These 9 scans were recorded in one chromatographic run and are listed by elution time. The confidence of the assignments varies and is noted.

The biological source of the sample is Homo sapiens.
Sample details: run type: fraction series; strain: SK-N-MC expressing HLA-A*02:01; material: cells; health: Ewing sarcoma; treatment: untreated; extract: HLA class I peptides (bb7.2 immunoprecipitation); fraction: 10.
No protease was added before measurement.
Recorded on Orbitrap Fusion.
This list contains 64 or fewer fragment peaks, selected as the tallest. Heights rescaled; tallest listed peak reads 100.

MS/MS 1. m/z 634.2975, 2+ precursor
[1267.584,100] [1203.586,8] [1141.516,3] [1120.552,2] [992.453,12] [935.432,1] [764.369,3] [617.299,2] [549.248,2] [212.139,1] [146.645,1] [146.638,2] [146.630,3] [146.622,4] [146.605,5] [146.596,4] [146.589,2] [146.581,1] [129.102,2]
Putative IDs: {"M(+15.99)KGGNFGGRSSGP": "high"}
Ions assigned: 1267.58 (parent+); 992.45 (y_11+); 764.37 (y_8+); 617.30 (y_7+); 1120.55 (y_12+); 935.43 (y_10+); 212.14 (b_2-CH4SO+)

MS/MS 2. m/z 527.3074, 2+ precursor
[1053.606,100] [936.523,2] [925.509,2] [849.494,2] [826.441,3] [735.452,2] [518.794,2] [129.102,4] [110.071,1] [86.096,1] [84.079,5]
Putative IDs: {"KVKEHINSV": "high"}
Ions assigned: 1053.61 (parent+); 826.44 (y_7+); 936.52 (b_8+); 925.51 (y_8+); 849.49 (b_7+); 518.79 (parent-NH3++); 735.45 (b_6+); 110.07 (imm. H); 86.10 (imm. L/I)

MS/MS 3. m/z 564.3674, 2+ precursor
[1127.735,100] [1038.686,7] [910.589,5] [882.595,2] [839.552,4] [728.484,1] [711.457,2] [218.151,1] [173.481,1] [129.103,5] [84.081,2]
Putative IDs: {"RIAKLEKAKA": "low", "ALERLKKAKA": "very low"}
More than one sequence is compatible with the scan.
Ions assigned, assuming the first: 1127.74 (parent+); 1038.69 (b_9+); 910.59 (b_8+); 839.55 (b_7+); 882.60 (a_8+); 84.08 (imm. K-NH3); 711.46 (b_6+); 218.15 (y_2+)

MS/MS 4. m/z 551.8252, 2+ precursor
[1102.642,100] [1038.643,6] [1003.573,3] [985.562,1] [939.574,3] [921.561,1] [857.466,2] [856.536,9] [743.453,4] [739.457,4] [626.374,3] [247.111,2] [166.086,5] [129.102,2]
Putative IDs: {"VM(+15.99)LGGRNIKV": "high"}
Ions assigned: 1102.64 (parent+); 856.54 (y_8+); 743.45 (y_7+); 1003.57 (y_9+); 939.57 (y_9-CH4SO+); 247.11 (b_2+); 857.47 (b_8+); 985.56 (b_9+); 921.56 (b_9-CH4SO+)

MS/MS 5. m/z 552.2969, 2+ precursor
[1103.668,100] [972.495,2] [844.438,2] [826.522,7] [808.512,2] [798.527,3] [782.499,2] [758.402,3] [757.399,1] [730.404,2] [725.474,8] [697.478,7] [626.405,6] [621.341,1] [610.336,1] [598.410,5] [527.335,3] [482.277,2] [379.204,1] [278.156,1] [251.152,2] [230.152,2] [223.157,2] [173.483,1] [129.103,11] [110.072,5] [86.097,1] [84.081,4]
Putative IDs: {"HILQEHVDL": "high"}
Ions assigned: 110.07 (imm. H); 758.40 (b_6+); 223.16 (a_2+); 730.40 (a_6+); 972.50 (b_8+); 251.15 (b_2+); 86.10 (imm. L/I); 621.34 (b_5+)

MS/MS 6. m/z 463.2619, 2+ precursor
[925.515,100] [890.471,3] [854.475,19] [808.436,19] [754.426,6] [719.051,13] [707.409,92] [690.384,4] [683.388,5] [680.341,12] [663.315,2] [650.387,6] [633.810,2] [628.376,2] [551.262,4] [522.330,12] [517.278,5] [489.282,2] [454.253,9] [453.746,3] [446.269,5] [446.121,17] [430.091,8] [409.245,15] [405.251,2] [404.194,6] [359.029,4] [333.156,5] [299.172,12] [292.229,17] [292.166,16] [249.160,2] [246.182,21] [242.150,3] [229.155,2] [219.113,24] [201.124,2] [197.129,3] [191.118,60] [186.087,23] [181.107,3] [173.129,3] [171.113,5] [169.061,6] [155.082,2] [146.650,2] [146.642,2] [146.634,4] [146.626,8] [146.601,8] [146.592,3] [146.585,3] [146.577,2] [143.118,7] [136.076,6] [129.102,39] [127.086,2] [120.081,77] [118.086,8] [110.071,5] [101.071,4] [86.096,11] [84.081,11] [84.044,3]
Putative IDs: {"AFGQIYKV": "very high"}
Ions assigned: 925.52 (parent+); 707.41 (y_6+); 120.08 (imm. F); 191.12 (a_2+); 219.11 (b_2+); 186.09 (internal GQ); 246.18 (y_2+); 854.48 (y_7+); 808.44 (b_7+); 292.17 (internal YK); 409.25 (y_3+); 680.34 (b_6+); 522.33 (y_4+); 299.17 (internal GQI); 86.10 (imm. L/I); 84.08 (imm. K-NH3); 454.25 (parent-H2O++); 118.09 (y_1+); 136.08 (imm. Y); 404.19 (b_4+); 650.39 (y_5+); 333.16 (internal FGQ); 517.28 (b_5+); 101.07 (imm. Q); 690.38 (y_6-NH3+); 84.04 (imm. Q-NH3); 242.15 (internal QI); 229.16 (y_2-NH3+); 489.28 (a_5+); 405.25 (internal IYK); 663.32 (b_6-NH3+)

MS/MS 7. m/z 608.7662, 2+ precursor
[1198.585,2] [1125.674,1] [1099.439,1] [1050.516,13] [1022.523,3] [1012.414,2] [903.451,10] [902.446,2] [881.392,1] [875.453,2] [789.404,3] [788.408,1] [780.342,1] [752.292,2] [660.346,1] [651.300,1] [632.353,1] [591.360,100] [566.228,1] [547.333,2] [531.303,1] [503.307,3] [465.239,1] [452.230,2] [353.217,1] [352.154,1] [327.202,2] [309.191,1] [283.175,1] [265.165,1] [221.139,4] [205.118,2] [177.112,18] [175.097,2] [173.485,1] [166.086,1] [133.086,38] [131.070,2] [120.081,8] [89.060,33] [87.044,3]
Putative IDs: {"GMFTEGELM(+15.99)SV": "high"}
Ions assigned: 120.08 (imm. F); 205.12 (y_2+); 1012.41 (b_9+); 752.29 (b_7+); 465.24 (y_4+); 651.30 (y_6+); 352.15 (y_3+); 1099.44 (b_10+); 566.23 (b_5+); 780.34 (y_7+); 881.39 (y_8+)

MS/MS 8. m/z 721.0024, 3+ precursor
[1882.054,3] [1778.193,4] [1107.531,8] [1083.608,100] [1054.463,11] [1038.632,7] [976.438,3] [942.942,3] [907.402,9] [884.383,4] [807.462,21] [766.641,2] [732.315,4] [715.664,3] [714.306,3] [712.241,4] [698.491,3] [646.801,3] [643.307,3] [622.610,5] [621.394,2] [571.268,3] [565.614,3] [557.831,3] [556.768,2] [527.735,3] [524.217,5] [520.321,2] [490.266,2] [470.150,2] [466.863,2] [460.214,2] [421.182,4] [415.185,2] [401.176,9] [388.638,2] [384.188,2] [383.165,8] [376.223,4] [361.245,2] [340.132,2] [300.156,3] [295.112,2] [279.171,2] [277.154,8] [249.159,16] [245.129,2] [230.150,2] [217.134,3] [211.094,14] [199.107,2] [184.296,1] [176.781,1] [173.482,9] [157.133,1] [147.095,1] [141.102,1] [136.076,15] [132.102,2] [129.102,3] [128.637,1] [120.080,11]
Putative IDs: {"FM(+15.99)TGAPTGQFPTGSSSTNPFL": "high"}
Ions assigned: 120.08 (imm. F); 1054.46 (b_10+); 907.40 (b_9+); 1107.53 (y_11+); 524.22 (b_5+); 376.22 (y_3+); 295.11 (b_2+); 132.10 (y_1+); 279.17 (y_2+); 490.27 (y_4+)

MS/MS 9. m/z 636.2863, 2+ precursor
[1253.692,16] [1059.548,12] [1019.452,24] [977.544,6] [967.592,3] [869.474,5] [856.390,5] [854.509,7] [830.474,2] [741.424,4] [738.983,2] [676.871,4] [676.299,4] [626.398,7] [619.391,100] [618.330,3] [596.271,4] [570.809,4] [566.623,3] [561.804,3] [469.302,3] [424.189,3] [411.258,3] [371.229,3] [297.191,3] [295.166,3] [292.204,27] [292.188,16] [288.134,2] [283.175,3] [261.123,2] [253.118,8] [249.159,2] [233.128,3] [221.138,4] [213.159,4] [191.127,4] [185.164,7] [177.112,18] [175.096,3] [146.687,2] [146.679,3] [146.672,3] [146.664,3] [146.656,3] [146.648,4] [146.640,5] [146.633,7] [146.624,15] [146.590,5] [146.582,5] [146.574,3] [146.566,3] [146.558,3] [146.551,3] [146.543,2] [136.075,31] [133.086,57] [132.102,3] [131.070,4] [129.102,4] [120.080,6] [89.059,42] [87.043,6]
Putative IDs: {"YLGDFPYYYA": "high"}
Ions assigned: 136.08 (imm. Y); 1019.45 (b_8+); 253.12 (y_2+); 120.08 (imm. F); 856.39 (b_7+); 596.27 (b_5+); 676.30 (y_5+); 249.16 (a_2+)